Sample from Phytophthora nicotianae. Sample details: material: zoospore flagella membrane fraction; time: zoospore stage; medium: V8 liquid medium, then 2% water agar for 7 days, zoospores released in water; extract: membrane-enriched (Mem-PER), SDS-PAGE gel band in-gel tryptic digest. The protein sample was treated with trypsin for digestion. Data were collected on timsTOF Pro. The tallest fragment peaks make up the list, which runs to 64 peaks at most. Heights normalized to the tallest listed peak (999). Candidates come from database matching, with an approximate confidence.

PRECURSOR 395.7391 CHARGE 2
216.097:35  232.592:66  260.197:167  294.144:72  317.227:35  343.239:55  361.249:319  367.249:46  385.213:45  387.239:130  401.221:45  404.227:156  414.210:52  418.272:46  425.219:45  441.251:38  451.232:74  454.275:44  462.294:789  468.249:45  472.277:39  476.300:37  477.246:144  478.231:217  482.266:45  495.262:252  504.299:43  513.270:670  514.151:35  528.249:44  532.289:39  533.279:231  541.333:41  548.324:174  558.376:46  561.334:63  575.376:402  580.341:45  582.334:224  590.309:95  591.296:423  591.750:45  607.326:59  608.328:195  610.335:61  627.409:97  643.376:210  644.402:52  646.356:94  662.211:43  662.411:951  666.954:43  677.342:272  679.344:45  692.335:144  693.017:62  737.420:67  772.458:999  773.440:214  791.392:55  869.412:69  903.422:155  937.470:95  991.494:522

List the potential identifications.
QSLTTLK, probability 98%

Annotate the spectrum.
216.097 (b(2)); 260.197 (y(2)); 343.239 (y(3)-H2O); 361.249 (y(3)); 462.294 (y(4)); 513.270 (b(5)-H2O); 575.376 (y(5)); 644.402 (y(6)-H2O); 662.411 (y(6))